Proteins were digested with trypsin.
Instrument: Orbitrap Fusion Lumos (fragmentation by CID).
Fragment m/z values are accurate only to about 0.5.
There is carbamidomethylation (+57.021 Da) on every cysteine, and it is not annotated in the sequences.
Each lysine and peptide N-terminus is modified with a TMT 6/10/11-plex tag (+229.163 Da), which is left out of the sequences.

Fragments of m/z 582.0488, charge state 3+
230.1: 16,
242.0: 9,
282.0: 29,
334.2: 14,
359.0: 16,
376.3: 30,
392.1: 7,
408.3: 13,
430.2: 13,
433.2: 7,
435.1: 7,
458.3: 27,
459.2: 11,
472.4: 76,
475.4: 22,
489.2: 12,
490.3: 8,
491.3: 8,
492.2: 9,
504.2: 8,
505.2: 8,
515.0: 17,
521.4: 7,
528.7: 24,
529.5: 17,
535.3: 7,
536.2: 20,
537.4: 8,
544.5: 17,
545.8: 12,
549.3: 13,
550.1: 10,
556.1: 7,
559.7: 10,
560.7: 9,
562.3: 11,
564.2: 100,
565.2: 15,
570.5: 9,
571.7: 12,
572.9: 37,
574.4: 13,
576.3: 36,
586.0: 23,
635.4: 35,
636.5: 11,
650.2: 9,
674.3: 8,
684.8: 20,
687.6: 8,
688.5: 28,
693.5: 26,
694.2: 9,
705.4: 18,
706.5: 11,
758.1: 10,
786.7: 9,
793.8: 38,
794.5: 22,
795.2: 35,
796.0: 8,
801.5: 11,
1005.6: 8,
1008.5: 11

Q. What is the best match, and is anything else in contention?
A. EKVQINVVK
Assignment confidence: 0.99

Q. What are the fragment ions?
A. 376.3 = y1; 475.4 = y2; 574.4 = y3; 801.5 = y5; 515.0 = y7 2+; 693.5 = y8 2+; 408.3 = b3 2+; 472.4 = b4 2+; 528.7 = b5 2+; 586.0 = b6 2+; 635.4 = b7 2+; 688.5 = y4 or a2; 576.3 = precursor-H2O 3+

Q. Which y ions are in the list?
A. y1, y2, y3, y5, y7 and y8.

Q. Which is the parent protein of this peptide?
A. Nesprin-2 (SYNE2, Q8WXH0), residues 821 to 829.

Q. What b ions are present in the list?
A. b3, b4, b5, b6 and b7.

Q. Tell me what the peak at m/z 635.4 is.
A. m/z 635.4 represents b7 2+, namely the first 7 residues (EKVQINV), charge 2+.